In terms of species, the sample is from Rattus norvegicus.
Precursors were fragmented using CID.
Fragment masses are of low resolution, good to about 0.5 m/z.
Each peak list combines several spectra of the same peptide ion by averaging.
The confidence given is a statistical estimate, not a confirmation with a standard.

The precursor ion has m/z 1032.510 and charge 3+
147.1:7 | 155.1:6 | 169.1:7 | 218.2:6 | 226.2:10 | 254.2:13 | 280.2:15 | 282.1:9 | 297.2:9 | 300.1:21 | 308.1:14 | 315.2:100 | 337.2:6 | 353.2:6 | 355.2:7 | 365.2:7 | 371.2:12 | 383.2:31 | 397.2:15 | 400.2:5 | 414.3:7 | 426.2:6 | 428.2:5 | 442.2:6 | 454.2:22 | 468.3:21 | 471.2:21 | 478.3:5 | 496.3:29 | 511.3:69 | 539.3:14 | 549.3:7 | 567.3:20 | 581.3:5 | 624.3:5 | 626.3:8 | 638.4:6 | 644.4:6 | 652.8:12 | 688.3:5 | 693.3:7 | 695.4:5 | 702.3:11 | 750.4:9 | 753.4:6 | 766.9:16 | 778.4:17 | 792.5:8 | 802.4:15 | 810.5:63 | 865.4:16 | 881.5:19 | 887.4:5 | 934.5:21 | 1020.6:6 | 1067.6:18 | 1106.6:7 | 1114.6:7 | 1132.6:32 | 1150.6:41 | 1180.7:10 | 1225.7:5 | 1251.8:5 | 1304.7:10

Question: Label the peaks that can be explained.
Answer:
y1 +K 147.1
y2 +A 218.2
y3 +P 315.2
y4 +V 414.3
y5 +P 511.3
y6 +D 626.3
y8 +PS 810.5
y9 +A 881.5
y11 +DA 1067.6
y12 +L 1180.7
y13 +A 1251.8
b2 +C(cam)F 308.1
b3 +Y 471.2
b6 +LGH 778.4
b7 +S 865.4
b10 +SPT 1150.6
b12(2+) +PG 652.8
b13(2+) +V 702.3
b14(2+) +E 766.9
b15(2+) +A 802.4
y3-18 297.2
y4-17 397.2
y7-18 695.4
y8-18 792.5
b10-18 1132.6
a2 280.2
a6 750.4
y10-18 or b8-18 934.5

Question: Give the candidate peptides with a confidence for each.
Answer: C(cam)FYLGHSSPTPGVEALGAALDAAPSDPVPAK [almost certain]